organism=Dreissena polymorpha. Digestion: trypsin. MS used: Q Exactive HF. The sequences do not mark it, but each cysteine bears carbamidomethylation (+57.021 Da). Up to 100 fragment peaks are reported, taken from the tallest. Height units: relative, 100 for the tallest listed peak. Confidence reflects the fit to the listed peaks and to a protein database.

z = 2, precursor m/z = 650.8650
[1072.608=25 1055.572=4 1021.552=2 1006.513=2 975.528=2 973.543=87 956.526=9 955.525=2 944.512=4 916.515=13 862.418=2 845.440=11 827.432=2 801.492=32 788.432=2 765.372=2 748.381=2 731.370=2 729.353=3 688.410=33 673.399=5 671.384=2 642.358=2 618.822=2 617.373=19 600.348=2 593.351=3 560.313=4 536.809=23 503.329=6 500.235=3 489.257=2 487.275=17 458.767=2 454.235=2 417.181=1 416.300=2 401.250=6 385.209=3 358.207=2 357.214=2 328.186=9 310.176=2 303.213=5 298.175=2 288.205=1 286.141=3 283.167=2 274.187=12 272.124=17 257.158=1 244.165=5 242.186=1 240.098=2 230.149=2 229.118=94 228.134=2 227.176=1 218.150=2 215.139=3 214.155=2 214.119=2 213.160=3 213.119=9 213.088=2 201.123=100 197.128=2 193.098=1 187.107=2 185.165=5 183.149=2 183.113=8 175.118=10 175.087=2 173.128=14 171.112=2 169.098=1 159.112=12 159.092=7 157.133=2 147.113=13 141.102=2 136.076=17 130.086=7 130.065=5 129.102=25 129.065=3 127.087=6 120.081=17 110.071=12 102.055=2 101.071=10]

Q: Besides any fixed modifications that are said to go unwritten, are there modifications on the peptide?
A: Nope.

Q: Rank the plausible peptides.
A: DLVGDLANSIRK
Estimated probability: 0.99

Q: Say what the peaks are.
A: {"a2": 201.123, "b2": 229.118, "y9": 973.543, "y6": 688.410, "y7": 801.492, "y1-H2O": 129.102, "y10": 1072.608, "y10++": 536.809, "y5": 617.373, "int VGD": 272.124, "y9++": 487.275, "y8": 916.515, "y1": 147.113, "b3": 328.186, "y1-NH3": 130.086, "y7++": 401.250, "y4": 503.329, "int LV-CO": 185.165, "y2": 303.213, "y11++": 593.351, "b5": 500.235, "b4": 385.209, "int LV": 213.160, "int GDL": 286.141, "y3": 416.300, "a4": 357.214, "p-NH3++": 642.358, "y8++": 458.767, "b3-H2O": 310.176, "y6-NH3": 671.384, "y9-H2O": 955.525, "y5-NH3": 600.348}

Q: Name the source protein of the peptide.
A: alpha-L-fucosidase (DPMN_005268, A0A9D4MPY1), residues 135 to 146.

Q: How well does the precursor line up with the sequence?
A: Calc. m/z 650.8646, error +0.6 ppm.

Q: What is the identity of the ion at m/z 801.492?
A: At m/z 801.492: y7, corresponding to the last 7 residues (LANSIRK), charge 1+.